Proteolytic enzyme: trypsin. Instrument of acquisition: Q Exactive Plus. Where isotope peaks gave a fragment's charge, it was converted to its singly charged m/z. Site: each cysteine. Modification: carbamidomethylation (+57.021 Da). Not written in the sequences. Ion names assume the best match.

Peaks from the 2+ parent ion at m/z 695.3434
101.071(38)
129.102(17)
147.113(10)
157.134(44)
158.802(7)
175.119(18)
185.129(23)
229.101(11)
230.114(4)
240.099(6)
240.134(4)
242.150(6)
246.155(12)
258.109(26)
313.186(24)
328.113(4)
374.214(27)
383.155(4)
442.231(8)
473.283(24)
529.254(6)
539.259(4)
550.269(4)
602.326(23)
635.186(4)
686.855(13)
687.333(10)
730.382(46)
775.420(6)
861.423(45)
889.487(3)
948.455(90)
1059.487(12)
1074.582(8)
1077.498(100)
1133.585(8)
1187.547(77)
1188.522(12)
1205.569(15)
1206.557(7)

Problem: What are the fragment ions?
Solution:
ion	m/z
immonium Q	101.071
a2	157.134
y1	175.119
b2	185.129
internal-QE-CO	230.114
internal-QE-H2O	240.099
internal-LQ	242.150
y2	246.155
internal-QE	258.109
b3	313.186
y3	374.214
b4	442.231
y4	473.283
y9++	539.259
y5	602.326
y6	730.382
y7	861.423
y8	948.455
y9-H2O	1059.487
y9	1077.498
y10-H2O	1187.547
y10-NH3	1188.522
y10	1205.569

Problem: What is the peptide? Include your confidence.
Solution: ALQESMQEVQAR [0.99]

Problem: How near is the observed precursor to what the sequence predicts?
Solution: Using the theoretical m/z of 695.3432, one obtains an error of +0.3 ppm.